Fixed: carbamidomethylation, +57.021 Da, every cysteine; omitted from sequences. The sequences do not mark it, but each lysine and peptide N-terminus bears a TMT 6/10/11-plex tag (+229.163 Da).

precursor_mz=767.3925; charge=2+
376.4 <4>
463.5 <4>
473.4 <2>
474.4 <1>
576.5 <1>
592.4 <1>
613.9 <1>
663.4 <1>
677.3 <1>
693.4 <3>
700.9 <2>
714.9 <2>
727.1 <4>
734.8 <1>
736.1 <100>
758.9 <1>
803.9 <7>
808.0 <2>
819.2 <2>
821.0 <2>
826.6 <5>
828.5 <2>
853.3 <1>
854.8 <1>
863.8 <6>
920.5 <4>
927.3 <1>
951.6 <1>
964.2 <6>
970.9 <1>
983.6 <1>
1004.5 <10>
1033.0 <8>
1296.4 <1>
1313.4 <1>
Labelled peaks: b5 (826.6)
Rank 1: SQFAYCM(ox)LIR
Reliability: highly likely, 90%
Modified residues: oxidation on M7; Calculated monoisotopic mass: 1532.7682 Da; Mass error: +1.4 ppm; Explained intensity: 3%; From protein: Coatomer subunit gamma-2 (COPG2, Q9UBF2); Protein positions: 225-234; Organism: Homo sapiens; Neutral mass: 1532.770 Da; Order not fixed by the main ion series: S1-Y5, C6-R10

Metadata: Organism of origin: Homo sapiens. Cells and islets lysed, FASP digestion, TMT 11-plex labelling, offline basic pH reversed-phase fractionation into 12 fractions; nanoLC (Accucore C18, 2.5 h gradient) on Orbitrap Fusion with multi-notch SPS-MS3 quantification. Sample conditions: run type: fraction series; material: hiPSC-derived pancreatic endocrine cells and adult pancreatic islets (mixed in TMT pool); extract: basic pH reversed-phase peptide fraction. Proteins were cut into peptides with trypsin. Instrument: Orbitrap Fusion (fragmentation by CID). Expect fragment mass errors of up to 0.5 m/z.